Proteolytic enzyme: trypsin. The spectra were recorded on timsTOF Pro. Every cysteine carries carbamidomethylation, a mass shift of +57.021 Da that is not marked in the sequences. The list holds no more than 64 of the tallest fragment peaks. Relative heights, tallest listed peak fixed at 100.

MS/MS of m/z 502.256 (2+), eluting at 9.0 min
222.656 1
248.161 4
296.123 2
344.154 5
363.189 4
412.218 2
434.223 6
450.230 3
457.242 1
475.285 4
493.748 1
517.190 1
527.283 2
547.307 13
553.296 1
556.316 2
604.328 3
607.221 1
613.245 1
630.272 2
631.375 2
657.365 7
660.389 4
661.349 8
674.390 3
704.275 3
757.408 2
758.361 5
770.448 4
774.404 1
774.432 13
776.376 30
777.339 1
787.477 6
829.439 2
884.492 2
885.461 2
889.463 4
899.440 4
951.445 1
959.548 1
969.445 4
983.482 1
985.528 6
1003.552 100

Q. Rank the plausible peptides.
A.
1) NLDGETNLK (99%)

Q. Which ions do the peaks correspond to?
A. 475.285: y4 | 604.328: y5 | 613.245: b6-NH3 | 630.272: b6 | 661.349: y6 | 758.361: y7-H2O | 776.376: y7 | 889.463: y8